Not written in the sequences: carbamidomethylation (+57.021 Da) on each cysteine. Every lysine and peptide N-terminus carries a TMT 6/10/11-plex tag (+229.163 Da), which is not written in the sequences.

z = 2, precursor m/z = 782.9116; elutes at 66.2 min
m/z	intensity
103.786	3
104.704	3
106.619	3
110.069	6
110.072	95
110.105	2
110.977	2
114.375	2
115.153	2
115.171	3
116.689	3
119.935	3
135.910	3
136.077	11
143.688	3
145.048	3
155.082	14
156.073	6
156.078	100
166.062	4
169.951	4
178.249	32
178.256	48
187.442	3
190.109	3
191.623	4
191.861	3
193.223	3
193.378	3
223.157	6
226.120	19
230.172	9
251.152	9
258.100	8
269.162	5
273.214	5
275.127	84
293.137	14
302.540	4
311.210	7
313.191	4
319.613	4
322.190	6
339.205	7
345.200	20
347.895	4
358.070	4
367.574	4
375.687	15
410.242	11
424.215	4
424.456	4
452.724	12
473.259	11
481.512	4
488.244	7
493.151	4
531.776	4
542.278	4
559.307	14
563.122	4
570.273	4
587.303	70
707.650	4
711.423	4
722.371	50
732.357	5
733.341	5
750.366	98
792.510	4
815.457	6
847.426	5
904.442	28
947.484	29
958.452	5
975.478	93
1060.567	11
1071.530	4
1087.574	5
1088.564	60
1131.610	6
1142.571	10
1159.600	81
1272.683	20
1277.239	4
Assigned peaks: 156.078 -> y1 +H; 293.137 -> y2 +H; 815.457 -> y8; 345.200 -> b1 +D; 473.259 -> b2 +Q; 587.303 -> b3 +N; 750.366 -> b4 +Y; 847.426 -> b5 +P; 904.442 -> b6 +G; 975.478 -> b7 +A; 1088.564 -> b8 +I; 1159.600 -> b9 +A; 1272.683 -> b10 +I; 275.127 -> y2-H2O; 570.273 -> b3-NH3; 732.357 -> b4-H2O; 733.341 -> b4-NH3; 958.452 -> b7-NH3; 1071.530 -> b8-NH3; 1142.571 -> b9-NH3; 559.307 -> a3; 722.371 -> a4; 947.484 -> a7; 1060.567 -> a8; 1131.610 -> a9; 155.082 -> internal-PG; 223.157 -> internal-IH-CO; 226.120 -> internal-PGA; 251.152 -> internal-IH; 313.191 -> internal-GAIA; 322.190 -> internal-AIH; 339.205 -> internal-PGAI; 410.242 -> internal-PGAIA; 110.072 -> Imm-H; 136.077 -> Imm-Y; 230.172 -> whole tag
Best candidate: DQNYPGAIAIHH, 0.99
Elemental formula: C67[13C]4H106N19[15N]O20
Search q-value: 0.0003
Species: Achromobacter lyticus
Precursor neutral mass: 1563.809 Da
Specificity: one end was not made by the enzyme

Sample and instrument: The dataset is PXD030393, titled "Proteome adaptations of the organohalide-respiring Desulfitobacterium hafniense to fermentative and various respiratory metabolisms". organism=Desulfitobacterium hafniense DCB-2. Experimental condition: strain: DCB-2; material: cells; extract: OFF-Gel peptide fraction; fraction: 08. Digested with trypsin. Data were collected with HCD fragmentation on Orbitrap Fusion Lumos.